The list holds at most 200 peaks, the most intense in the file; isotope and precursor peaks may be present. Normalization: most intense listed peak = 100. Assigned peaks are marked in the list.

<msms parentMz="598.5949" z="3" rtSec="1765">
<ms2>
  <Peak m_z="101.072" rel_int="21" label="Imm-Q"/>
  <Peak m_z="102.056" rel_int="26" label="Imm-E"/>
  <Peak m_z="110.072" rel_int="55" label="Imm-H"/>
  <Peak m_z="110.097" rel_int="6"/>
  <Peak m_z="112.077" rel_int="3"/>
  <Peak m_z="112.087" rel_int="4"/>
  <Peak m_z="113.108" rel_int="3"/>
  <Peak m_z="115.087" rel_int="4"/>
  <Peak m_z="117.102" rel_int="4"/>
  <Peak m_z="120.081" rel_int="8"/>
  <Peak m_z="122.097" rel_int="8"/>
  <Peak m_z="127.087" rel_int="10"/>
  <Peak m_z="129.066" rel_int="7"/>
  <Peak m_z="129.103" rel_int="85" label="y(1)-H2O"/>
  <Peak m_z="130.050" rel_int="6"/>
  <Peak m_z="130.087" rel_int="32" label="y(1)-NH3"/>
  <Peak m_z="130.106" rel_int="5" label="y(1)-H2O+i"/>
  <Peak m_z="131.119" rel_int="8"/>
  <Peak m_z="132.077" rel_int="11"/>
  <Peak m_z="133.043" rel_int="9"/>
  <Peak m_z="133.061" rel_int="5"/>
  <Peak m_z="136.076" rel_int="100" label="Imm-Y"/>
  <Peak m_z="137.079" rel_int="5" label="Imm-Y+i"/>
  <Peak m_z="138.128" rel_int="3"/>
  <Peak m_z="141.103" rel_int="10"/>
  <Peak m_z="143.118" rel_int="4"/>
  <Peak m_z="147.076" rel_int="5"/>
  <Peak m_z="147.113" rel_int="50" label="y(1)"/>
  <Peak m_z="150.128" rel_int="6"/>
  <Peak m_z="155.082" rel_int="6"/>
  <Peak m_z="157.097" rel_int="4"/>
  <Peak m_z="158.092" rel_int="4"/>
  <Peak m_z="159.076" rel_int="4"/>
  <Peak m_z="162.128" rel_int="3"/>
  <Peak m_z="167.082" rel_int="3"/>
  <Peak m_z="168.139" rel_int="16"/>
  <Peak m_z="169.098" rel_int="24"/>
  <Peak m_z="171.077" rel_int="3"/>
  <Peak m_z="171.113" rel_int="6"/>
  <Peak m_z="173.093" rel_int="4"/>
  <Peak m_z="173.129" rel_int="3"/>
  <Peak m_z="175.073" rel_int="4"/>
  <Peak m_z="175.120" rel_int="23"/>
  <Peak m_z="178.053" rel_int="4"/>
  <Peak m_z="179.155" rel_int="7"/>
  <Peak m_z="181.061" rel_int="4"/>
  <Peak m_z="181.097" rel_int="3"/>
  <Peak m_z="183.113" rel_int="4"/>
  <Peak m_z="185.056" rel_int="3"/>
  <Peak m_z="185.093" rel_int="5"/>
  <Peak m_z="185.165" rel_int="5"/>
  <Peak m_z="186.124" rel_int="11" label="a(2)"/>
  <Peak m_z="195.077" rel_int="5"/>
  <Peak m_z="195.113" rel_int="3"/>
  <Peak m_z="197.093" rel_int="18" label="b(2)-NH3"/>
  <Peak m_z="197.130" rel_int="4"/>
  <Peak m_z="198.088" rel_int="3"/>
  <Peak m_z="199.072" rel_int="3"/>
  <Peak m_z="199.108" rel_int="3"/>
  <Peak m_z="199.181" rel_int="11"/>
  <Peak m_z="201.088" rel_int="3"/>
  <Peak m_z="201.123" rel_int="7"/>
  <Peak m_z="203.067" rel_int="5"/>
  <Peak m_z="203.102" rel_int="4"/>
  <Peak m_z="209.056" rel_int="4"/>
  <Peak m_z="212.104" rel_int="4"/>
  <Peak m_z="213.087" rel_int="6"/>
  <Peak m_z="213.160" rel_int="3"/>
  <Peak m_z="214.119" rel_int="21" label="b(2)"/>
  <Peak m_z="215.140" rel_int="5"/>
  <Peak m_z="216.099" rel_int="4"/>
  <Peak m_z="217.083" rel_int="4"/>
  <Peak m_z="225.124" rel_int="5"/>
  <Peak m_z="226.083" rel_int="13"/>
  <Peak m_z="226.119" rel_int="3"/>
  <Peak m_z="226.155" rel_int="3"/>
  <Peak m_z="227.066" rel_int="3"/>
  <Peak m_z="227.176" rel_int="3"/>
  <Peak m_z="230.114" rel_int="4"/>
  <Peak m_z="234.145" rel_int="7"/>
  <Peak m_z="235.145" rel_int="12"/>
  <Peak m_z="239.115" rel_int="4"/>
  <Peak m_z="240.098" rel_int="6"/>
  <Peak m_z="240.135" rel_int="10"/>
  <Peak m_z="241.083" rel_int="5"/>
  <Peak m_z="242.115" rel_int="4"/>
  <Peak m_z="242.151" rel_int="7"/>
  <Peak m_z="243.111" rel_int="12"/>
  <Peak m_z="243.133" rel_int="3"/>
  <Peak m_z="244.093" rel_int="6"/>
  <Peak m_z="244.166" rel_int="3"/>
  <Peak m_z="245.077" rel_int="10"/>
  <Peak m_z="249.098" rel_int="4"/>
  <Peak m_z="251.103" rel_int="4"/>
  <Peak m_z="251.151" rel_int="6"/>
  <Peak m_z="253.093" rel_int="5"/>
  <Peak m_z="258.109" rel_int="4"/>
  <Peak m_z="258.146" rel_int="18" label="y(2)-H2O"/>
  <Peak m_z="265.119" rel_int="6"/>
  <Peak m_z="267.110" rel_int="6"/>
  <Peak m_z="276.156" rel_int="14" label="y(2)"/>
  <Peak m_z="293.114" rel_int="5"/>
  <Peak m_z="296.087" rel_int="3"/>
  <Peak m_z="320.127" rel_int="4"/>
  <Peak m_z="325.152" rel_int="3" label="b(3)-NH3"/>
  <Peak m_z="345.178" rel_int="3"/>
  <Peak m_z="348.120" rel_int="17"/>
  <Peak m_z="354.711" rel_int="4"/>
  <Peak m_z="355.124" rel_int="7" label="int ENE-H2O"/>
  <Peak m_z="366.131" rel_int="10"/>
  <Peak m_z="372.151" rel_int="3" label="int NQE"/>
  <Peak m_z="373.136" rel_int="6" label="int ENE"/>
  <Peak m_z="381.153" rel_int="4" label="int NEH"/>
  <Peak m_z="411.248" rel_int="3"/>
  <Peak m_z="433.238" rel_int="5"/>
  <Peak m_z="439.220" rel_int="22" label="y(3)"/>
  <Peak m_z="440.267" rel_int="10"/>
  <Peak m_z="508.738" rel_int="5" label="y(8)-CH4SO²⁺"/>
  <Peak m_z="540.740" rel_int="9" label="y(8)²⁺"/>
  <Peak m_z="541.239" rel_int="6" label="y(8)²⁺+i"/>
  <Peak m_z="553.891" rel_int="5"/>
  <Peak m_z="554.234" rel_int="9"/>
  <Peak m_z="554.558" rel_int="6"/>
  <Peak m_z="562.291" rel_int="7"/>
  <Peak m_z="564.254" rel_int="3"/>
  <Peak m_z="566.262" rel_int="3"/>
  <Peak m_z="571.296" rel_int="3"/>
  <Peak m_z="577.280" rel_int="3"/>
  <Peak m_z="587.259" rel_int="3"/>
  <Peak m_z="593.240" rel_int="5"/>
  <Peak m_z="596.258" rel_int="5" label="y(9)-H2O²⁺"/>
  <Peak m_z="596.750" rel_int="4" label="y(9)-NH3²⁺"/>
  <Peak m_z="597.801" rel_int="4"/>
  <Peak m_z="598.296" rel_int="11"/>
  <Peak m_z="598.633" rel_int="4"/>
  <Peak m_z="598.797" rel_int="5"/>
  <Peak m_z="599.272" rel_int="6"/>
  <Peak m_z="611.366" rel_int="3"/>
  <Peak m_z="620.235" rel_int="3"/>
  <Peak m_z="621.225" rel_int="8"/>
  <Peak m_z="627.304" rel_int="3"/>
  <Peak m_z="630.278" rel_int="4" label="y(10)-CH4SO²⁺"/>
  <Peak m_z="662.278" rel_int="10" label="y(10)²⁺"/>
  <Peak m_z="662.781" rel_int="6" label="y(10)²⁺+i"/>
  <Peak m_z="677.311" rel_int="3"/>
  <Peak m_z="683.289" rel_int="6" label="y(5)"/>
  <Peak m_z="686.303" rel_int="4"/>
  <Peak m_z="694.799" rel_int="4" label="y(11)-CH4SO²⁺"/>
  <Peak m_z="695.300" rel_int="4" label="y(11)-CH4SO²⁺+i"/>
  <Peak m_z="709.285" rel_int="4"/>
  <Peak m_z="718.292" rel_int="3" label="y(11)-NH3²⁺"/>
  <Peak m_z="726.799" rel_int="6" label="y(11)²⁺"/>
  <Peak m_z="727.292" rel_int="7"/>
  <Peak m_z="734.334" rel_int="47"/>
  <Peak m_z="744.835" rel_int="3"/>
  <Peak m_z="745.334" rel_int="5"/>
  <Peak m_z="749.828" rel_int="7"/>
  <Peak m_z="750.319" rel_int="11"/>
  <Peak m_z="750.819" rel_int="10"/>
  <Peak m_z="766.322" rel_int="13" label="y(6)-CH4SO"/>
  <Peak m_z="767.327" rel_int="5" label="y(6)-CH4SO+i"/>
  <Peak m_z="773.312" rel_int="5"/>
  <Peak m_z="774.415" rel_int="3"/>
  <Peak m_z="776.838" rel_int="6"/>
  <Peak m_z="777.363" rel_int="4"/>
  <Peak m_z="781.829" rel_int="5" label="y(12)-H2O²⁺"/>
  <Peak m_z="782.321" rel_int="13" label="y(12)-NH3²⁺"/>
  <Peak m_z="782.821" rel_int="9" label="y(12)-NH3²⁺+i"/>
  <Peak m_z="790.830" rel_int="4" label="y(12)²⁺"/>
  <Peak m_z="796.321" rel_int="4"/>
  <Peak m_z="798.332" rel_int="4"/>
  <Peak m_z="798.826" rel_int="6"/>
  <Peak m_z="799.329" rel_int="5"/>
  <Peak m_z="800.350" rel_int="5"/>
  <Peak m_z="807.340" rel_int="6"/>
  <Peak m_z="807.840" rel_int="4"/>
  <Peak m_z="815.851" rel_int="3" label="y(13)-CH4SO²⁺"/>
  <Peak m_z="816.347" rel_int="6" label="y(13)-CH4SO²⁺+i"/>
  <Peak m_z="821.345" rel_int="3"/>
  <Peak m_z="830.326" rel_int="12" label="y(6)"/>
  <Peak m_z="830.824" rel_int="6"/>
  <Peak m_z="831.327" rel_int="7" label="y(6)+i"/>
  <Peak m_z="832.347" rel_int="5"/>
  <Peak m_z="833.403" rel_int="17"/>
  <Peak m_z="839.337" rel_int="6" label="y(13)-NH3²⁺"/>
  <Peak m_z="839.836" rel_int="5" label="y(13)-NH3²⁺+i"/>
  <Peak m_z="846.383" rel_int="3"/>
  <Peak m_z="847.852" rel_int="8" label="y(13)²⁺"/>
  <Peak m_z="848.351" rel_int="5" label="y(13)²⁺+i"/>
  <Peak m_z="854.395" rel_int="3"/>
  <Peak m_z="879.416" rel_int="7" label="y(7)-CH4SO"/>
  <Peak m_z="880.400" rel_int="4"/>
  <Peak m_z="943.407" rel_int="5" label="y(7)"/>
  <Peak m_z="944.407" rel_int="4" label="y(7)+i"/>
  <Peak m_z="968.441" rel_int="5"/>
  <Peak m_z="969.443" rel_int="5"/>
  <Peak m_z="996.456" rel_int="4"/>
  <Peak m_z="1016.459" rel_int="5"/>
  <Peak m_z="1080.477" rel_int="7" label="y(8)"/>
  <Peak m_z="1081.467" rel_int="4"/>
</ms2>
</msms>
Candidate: VNQENEHLM(ox)EDYEK, probability 0.99
Modified residues: oxidation on M9
Formula: C74H112N20O30S
Precursor mass error: +3.0 ppm
From protein: Alpha-actinin-4 (ACTN4, O43707)
Position in protein: 287-300
Species: Homo sapiens
Measured neutral mass: 1792.763 Da
Peptide ends: one end was not made by the enzyme
Stretches of unproven order: N5-E6, E10-D11

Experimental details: The origin of the sample is Homo sapiens. Experimental condition: strain: SK-MEL-103; material: cells; treatment: bait: FLAG-S-NRAS Q61R; extract: tandem affinity purification (anti-FLAG then S-protein). Proteins were proteolysed with trypsin. These are HCD spectra acquired on Q Exactive.